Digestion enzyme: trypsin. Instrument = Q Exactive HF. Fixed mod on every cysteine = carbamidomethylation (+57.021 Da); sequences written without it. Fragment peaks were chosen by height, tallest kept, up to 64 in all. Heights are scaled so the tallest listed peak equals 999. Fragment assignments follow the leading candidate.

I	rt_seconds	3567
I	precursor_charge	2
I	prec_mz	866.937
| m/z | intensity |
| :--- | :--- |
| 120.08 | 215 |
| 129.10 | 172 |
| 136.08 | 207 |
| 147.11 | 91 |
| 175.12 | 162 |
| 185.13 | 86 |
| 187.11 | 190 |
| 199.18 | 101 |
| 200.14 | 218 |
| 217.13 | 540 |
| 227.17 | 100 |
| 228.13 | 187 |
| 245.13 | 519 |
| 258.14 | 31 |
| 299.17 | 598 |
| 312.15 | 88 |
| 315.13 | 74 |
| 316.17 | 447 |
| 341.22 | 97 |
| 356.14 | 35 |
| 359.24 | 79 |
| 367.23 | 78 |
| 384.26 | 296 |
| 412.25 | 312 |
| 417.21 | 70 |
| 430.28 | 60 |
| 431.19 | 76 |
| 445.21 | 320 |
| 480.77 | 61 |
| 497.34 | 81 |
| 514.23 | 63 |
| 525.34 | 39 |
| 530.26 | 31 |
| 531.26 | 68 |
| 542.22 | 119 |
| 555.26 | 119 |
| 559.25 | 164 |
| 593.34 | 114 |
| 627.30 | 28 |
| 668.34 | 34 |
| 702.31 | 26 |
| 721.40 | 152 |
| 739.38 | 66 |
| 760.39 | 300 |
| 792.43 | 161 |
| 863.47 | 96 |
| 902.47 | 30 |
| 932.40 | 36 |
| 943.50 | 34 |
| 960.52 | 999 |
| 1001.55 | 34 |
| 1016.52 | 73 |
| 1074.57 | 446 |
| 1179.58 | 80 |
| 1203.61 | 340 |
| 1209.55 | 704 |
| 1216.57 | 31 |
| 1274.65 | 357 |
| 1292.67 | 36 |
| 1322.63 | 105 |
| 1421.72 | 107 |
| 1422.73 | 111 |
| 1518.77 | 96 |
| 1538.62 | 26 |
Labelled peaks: nothing assigned
Interpretation: no peptide assigned